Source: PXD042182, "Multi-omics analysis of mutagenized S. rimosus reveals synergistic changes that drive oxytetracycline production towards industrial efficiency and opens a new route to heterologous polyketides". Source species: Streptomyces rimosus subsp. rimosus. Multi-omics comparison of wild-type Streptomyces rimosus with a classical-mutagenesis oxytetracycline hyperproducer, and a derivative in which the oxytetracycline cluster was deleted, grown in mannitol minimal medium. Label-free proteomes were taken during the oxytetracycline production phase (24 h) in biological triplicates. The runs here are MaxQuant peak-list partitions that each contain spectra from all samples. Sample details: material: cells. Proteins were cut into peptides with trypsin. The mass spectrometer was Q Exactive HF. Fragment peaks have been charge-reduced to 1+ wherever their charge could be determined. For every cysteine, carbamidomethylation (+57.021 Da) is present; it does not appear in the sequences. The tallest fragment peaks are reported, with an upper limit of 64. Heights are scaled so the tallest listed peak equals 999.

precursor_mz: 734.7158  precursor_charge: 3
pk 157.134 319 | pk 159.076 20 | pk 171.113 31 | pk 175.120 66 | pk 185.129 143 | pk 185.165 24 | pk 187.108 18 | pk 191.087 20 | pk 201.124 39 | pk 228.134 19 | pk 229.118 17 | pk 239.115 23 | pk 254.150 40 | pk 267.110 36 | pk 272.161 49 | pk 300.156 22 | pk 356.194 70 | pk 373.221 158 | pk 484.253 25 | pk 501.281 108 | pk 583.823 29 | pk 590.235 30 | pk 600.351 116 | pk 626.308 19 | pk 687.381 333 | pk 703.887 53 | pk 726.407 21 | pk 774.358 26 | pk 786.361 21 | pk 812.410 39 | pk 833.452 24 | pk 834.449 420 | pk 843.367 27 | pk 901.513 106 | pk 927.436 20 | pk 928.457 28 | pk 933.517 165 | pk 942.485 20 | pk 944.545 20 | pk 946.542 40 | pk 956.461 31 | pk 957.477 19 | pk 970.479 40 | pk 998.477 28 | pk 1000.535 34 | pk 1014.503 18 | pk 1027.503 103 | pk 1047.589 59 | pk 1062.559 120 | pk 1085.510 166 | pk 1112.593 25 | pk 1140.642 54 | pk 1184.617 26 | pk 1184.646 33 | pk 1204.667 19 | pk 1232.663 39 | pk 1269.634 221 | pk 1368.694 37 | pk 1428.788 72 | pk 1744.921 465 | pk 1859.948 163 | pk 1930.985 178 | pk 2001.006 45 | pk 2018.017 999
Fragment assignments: y1 at 175.120, y3 at 373.221, y4 at 501.281, y5 at 600.351, y6 at 687.381, y7 at 834.449, y8 at 933.517, y9 at 1062.559, y11 at 1232.663, y13 at 1428.788, y15 at 1744.921, y16 at 1859.948, y17 at 1930.985, y18 at 2018.017, b2 at 185.129, b3 at 272.161, b7 at 774.358, b9 at 970.479, b10 at 1027.503, b12 at 1269.634, b13 at 1368.694, y3-NH3 at 356.194, y4-NH3 at 484.253, y17-NH3^2+ at 957.477, y18-NH3 at 2001.006, b3-H2O at 254.150, b12-H2O^2+ at 626.308, a2 at 157.134, a9 at 942.485, internal SA at 159.076, internal GI at 171.113, internal SV at 187.108, internal LS at 201.124, internal VQ at 228.134, internal EV at 229.118, internal GIE at 300.156
Proposed sequence: ALSADCRPVGIEVFSVQPTR
Match probability: 99%
Theoretical neutral mass: 2201.1263 Da
Matched intensity: 82%
Cleavages seen: 15 of 19
Protein's organism: Streptomyces rimosus
Residues whose order the peaks leave open: A1-L2, C6-R7, P8-V9, P18-T19